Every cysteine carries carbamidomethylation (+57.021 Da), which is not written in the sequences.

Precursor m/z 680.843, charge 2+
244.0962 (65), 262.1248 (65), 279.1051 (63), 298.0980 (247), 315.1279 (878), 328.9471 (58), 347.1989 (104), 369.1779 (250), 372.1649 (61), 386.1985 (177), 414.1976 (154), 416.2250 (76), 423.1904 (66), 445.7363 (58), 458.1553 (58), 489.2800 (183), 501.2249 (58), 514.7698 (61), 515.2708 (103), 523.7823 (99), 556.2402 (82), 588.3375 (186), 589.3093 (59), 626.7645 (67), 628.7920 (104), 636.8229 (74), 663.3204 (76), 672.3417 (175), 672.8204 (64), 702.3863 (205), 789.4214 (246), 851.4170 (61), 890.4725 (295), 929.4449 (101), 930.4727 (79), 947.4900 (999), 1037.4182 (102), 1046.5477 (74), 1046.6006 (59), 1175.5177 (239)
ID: ANEVGTSNVAATAR
Probability: 99%
PTMs: none
Elemental formula: C54H93N19O22
Calculated monoisotopic mass: 1359.6743 Da
Matched intensity: 68%
Cleavages seen: 8 of 13
Taxon: Caulobacter vibrioides
Cleavage: one end was not made by the enzyme
Identified fragments: y3 = 347.20, y5 = 489.28, y6 = 588.34, y7 = 702.39, y8 = 789.42, y9 = 890.47, y9++ = 445.74, y10 = 947.49, y11 = 1046.55, y11++ = 523.78, b3 = 315.13, b4 = 414.20, y10-NH3 = 930.47, y11-H2O++ = 514.77, y11-NH3++ = 515.27, y13-NH3++ = 636.82, b3-NH3 = 298.10, p-NH3++ = 672.34

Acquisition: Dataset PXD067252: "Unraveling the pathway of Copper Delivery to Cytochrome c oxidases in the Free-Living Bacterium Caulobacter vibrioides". Source organism: Caulobacter vibrioides NA1000. Sample conditions: strain: NA1000; material: whole cells. The enzyme used for digestion was trypsin. MS/MS acquired on timsTOF Pro.